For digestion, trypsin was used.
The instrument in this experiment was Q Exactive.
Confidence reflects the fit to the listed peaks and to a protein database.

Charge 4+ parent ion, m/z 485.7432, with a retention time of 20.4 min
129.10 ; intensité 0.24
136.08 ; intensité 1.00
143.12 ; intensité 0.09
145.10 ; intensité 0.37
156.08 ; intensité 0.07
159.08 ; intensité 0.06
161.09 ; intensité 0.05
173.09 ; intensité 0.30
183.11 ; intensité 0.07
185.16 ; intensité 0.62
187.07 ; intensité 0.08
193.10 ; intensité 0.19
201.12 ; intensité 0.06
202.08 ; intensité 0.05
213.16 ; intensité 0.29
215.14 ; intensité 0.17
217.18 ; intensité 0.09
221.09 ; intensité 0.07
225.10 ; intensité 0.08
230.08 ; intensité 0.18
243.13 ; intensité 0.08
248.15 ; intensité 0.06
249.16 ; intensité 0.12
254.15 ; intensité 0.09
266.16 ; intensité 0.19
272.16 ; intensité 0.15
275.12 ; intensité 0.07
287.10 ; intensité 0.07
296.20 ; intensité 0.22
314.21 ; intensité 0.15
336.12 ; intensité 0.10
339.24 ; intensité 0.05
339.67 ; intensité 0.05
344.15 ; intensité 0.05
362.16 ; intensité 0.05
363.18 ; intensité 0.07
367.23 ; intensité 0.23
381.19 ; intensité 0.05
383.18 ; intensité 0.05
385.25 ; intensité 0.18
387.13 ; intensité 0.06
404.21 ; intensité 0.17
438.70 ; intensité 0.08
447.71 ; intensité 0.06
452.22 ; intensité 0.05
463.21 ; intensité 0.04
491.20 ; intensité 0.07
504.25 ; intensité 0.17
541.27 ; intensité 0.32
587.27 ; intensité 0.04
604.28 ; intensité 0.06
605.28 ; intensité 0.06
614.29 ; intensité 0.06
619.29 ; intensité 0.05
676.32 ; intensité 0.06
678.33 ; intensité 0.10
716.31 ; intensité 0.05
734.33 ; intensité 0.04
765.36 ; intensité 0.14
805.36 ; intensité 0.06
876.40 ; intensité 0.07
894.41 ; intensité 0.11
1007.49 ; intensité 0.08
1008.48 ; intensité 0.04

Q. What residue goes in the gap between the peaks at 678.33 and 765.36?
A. Measured gap 87.03 versus residue mass 87.03: a match to serine (S).

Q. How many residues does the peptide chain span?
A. A total of 18 residues.

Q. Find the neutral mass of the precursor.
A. It comes to 1938.944 Da, via (m/z − 1.00728) × 4.

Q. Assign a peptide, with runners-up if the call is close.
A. LVTAVNDGYLESHHKDAA 0.99

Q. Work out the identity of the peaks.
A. 136.08 = Y immonium, 145.10 = internal TA-CO, 159.08 = internal DA-CO, 161.09 = y2, 173.09 = internal TA, 183.11 = internal VT-H2O, 185.16 = a2, 187.07 = internal DA, 193.10 = internal GY-CO, 201.12 = internal VT, 202.08 = internal ND-CO, 213.16 = b2, 215.14 = internal LE-CO, 221.09 = internal GY, 225.10 = internal SH, 230.08 = internal ND, 243.13 = internal LE, 254.15 = internal VTA-H2O, 266.16 = internal HK, 272.16 = internal VTA, 275.12 = internal HH, 287.10 = internal NDG, 296.20 = b3-H2O, 314.21 = b3, 336.12 = internal DGY, 339.67 = y6++, 344.15 = internal SHH-H2O, 362.16 = internal SHH, 367.23 = b4-H2O, 381.19 = internal HKD, 383.18 = y7++, 385.25 = b4, 404.21 = y4, 438.70 = y8-H2O++, 447.71 = y8++, 452.22 = internal HKDA, 504.25 = y9++, 541.27 = y5, 605.28 = y11-H2O++, 614.29 = y11++, 678.33 = y6, 765.36 = y7, 805.36 = y15-NH3++, 876.40 = y8-H2O, 894.41 = y8, 1007.49 = y9

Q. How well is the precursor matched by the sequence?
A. The theoretical value, m/z 485.7432, yields a relative error of +0.1 ppm.

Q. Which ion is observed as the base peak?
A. The ion Y immonium gives the peak at m/z 136.08; it corresponds to the immonium ion of tyrosine.